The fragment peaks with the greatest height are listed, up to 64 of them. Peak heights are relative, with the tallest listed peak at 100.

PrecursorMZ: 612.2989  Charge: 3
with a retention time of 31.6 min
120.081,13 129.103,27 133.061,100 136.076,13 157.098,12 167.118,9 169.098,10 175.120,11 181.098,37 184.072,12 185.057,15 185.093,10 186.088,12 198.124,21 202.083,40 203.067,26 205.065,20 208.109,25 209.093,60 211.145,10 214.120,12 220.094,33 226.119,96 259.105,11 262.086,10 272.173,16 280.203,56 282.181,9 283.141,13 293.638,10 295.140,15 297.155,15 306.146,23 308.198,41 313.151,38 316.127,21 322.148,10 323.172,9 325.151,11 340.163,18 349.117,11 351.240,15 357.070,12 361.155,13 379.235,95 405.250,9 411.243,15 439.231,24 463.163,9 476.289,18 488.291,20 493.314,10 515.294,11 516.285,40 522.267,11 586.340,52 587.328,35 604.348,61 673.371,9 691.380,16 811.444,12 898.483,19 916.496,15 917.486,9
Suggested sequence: QPPPLAPQSPQGGVM[Oxidation]GGSN
Probability: 90%
PTMs: oxidation on M15 | Molecular formula: C77H123N23O27S | Calculated monoisotopic mass: 1833.8679 Da | Precursor error: +3.8 ppm | Share of listed intensity explained: 76% | Organism: Homo sapiens | Observed mass: 1833.875 Da | Specificity: one end was not made by the enzyme | Order taken from the database: Q1-P2, P4-A6, P7-S9, P10-G17
Explained peaks:
| m/z | ion |
|---|---|
| 129.10 | int(GV-CO) |
| 133.06 | y1 |
| 157.10 | int(GV) |
| 169.10 | int(AP) |
| 185.09 | int(SP) |
| 186.09 | int(QG) |
| 198.12 | a2 |
| 202.08 | y2-H2O |
| 203.07 | y2-NH3 |
| 205.07 | int(M[Oxidation]G) |
| 208.11 | b2-H2O |
| 209.09 | b2-NH3 |
| 211.15 | int(PL) |
| 214.12 | int(GGV) |
| 220.09 | y2 |
| 226.12 | b2 |
| 259.11 | y3-H2O |
| 262.09 | int(M[Oxidation]GG) |
| 282.18 | int(PLA) |
| 283.14 | int(PQG) |
| 295.14 | int(PQS-H2O) |
| 297.16 | int(APQ) |
| 306.15 | b3-NH3 |
| 308.20 | int(PPL) |
| 313.15 | int(PQS) |
| 316.13 | y4-H2O |
| 323.17 | b3 |
| 340.16 | int(PQGG) |
| 349.12 | int(M[Oxidation]GGS) |
| 361.16 | int(GGVM[Oxidation]) |
| 379.24 | int(PPLA) |
| 405.25 | int(PPPL) |
| 439.23 | int(PQGGV) |
| 463.16 | y5-H2O |
| 476.29 | int(PPPLA) |
| 515.29 | b5-H2O |
| 516.29 | b5-NH3 |
| 586.34 | b6-H2O |
| 604.35 | b6 |
| 811.44 | b8-H2O |
| 898.48 | b9-H2O |
| 916.50 | b9 |

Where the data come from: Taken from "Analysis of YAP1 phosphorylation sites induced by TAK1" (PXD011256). The sample derives from Homo sapiens. The sample: strain: HEK293T; material: cells; genotype: Flag-YAP with HA-TAK1 overexpression; extract: anti-Flag immunoprecipitate (YAP). The sample was digested using trypsin. Precursors were fragmented using HCD; instrument: LTQ Orbitrap Elite.